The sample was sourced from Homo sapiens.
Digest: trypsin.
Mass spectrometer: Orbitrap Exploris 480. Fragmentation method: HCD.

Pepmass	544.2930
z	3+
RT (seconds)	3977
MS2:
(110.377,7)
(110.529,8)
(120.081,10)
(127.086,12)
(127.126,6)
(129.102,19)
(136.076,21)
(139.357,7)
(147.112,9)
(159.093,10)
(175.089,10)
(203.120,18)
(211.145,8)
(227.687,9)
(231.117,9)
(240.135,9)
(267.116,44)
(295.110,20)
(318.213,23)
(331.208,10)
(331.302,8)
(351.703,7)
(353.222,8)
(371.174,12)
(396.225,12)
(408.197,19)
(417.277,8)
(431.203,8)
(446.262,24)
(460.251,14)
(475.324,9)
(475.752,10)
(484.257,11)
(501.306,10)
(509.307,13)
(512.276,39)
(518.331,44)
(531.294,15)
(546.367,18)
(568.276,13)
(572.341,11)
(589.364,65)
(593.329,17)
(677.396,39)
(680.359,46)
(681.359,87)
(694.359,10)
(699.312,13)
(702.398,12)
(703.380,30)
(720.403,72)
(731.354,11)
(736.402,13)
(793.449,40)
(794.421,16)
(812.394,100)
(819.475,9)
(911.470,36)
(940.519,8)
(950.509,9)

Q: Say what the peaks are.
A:
| m/z | ion |
|---|---|
| 147.112 | y1 +K |
| 318.213 | y2 +K[Carbamyl] |
| 417.277 | y3 +V |
| 518.331 | y4 +T |
| 589.364 | y5 +A |
| 720.403 | y6 +M |
| 819.475 | y7 +V |
| 950.509 | y8 +M |
| 211.145 | b2 +LP |
| 353.222 | b4 +AA |
| 509.307 | b6 +GV |
| 681.359 | b8 +GD |
| 812.394 | b9 +M |
| 911.470 | b10 +V |
| 129.102 | y1-H2O |
| 501.306 | y4-NH3 |
| 572.341 | y5-NH3 |
| 702.398 | y6-H2O |
| 703.380 | y6-NH3 |
| 351.703 | y6-H2O^2 |
| 203.120 | internal MV-CO |
| 231.117 | internal MV |
| 240.135 | internal PAA |
| 396.225 | internal PAAGV |

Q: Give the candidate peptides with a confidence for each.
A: LPAAGVGDMVMATVK[Carbamyl]K
Probability correct: 90%
Not ruled out: none found

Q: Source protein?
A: Large ribosomal subunit protein uL14 (RPL23, P62829), residues 52 to 67.

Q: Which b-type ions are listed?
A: b2, b4, b6, b8, b9 and b10.

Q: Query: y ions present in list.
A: y1, y2, y3, y4, y5, y6, y7 and y8.